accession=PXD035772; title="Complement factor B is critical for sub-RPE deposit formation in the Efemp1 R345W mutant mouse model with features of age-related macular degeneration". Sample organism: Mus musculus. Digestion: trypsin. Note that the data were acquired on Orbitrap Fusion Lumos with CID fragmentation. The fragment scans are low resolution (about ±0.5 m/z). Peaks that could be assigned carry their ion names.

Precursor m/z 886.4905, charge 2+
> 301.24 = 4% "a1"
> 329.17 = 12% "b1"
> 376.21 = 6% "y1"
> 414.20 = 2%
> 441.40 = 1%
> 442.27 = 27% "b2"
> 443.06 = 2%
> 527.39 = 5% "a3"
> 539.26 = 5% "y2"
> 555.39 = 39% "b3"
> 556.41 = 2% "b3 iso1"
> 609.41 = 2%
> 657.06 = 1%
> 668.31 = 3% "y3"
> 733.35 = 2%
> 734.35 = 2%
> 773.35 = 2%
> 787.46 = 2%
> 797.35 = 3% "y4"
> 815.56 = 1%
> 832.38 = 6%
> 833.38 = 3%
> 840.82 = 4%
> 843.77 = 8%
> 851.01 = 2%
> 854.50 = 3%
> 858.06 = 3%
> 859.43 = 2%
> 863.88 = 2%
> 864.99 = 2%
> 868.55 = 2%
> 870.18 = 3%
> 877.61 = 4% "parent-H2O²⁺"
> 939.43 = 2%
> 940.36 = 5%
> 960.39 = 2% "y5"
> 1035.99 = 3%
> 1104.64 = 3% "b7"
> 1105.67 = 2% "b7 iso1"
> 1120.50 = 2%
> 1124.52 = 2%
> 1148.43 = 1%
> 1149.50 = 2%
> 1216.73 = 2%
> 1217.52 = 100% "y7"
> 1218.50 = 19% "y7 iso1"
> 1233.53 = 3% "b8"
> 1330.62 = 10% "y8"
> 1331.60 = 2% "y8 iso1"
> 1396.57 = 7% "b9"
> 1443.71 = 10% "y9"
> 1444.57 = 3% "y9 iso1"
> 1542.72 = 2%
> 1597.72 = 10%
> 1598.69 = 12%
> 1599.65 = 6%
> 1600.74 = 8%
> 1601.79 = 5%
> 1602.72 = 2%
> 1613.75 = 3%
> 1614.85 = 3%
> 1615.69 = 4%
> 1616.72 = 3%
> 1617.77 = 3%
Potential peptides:
1) [+229.1629]-VLIPC[+57.0215]YEEYK[+229.1629] | 0.99
Elemental formula: C77[13C]8H132N14[15N]2O22S
Precursor error: +1.8 ppm
Bond coverage: 8 of 9
Source protein: Integrin alpha-9 (Itga9, B8JK39)
Location: 176-185
Organism: Mus musculus
Precursor neutral mass: 1770.966 Da
Stretches of unproven order: P4-C5